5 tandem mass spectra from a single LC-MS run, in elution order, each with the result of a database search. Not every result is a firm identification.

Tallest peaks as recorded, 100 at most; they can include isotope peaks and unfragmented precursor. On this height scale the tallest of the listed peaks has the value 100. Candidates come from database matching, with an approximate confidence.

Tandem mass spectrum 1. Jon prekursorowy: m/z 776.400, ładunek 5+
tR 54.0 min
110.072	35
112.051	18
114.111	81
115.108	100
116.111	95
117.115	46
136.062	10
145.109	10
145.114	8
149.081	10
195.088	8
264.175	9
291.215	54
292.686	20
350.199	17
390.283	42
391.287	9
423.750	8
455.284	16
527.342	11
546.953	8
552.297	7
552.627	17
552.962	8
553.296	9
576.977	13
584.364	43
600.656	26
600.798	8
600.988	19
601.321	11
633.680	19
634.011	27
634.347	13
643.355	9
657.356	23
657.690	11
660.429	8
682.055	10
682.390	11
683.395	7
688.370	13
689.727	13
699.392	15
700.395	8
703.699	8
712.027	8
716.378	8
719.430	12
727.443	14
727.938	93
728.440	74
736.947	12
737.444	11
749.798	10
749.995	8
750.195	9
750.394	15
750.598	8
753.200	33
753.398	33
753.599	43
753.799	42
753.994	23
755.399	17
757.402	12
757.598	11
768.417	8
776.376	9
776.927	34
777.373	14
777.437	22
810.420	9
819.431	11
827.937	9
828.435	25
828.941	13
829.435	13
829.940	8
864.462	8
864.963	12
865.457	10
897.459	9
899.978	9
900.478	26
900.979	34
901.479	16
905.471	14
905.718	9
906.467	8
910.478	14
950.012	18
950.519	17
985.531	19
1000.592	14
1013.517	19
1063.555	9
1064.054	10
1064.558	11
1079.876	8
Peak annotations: no assignments
Possible peptides: no reliable match
Observed mass: 3876.964 Da

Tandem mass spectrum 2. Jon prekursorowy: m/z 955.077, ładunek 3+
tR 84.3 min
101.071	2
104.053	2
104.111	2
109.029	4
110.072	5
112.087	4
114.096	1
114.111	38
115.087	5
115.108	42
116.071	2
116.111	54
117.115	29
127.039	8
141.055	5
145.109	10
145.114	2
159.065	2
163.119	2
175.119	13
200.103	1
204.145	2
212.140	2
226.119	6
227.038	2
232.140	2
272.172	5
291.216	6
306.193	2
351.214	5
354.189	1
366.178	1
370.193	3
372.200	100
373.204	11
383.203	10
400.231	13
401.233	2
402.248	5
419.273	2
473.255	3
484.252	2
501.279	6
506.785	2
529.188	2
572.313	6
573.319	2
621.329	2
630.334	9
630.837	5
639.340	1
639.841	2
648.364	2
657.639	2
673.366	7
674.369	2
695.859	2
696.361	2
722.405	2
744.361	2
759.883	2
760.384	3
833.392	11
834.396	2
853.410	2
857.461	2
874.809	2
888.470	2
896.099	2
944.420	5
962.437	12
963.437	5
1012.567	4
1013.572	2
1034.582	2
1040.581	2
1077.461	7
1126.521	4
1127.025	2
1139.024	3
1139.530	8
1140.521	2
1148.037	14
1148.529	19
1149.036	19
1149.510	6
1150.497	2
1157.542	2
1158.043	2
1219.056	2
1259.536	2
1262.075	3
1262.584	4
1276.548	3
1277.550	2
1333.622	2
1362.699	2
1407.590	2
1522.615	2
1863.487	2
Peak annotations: no assignments
Possible peptides: unidentified
Observed mass: 2862.209 Da

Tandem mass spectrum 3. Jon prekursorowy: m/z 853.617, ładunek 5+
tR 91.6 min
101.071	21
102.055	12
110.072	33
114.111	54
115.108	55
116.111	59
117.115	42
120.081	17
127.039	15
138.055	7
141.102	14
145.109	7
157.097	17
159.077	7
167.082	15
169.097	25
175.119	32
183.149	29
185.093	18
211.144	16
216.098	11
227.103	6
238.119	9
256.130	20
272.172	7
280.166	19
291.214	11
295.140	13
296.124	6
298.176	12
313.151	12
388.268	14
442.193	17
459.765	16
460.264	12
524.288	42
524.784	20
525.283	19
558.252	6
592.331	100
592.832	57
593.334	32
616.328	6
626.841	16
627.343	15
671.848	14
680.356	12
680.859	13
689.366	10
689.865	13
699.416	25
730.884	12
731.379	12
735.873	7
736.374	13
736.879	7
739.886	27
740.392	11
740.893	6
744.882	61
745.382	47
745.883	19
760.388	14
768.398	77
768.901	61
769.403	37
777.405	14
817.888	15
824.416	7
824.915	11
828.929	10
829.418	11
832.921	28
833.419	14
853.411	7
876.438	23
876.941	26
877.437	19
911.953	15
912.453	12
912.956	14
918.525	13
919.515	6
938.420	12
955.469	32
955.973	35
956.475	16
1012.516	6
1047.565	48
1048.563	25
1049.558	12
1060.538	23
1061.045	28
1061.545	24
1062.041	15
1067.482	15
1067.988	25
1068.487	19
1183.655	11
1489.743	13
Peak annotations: no assignments
Possible peptides: no confident match
Observed mass: 4263.049 Da

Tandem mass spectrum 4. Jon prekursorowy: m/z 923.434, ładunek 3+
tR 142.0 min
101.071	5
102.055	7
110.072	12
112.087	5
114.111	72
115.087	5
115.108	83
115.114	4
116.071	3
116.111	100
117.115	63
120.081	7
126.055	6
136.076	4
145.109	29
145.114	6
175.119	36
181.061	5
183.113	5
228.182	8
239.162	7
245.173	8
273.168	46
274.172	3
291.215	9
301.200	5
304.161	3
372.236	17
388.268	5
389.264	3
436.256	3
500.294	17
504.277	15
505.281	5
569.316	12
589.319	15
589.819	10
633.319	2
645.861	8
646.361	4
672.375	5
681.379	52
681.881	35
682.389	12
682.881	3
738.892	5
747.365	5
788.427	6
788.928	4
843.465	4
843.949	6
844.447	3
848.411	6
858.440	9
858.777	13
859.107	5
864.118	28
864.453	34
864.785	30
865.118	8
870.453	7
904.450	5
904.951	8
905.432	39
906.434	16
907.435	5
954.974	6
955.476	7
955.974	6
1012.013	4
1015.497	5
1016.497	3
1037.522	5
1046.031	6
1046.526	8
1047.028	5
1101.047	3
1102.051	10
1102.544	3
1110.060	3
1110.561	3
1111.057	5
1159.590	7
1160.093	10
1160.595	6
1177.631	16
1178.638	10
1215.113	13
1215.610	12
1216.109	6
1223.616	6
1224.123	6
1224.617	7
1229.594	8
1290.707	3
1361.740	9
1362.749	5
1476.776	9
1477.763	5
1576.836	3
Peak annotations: no assignments
Possible peptides: not identified
Observed mass: 2767.280 Da

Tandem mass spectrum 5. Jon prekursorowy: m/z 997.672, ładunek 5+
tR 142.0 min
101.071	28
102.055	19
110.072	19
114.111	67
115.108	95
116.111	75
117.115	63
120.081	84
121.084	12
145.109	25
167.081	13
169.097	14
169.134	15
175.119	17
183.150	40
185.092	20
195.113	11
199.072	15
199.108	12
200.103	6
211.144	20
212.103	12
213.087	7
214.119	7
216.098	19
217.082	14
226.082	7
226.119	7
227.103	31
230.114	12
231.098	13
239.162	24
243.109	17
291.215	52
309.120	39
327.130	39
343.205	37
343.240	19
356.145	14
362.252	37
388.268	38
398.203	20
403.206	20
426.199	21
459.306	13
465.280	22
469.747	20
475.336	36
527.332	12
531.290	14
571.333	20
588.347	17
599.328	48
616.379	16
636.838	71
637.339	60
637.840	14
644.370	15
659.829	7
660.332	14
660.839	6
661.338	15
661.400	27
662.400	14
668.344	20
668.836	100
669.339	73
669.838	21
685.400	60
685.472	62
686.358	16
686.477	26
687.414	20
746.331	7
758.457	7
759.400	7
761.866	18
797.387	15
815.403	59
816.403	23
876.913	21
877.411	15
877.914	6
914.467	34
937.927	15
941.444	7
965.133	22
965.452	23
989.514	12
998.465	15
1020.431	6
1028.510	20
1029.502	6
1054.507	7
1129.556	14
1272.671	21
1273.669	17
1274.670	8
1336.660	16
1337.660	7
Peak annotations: no assignments
Possible peptides: not identified
Observed mass: 4983.324 Da

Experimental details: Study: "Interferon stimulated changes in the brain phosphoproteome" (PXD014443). The sample is from Mus musculus. The proteins had been digested by trypsin. Which instrument? Q Exactive.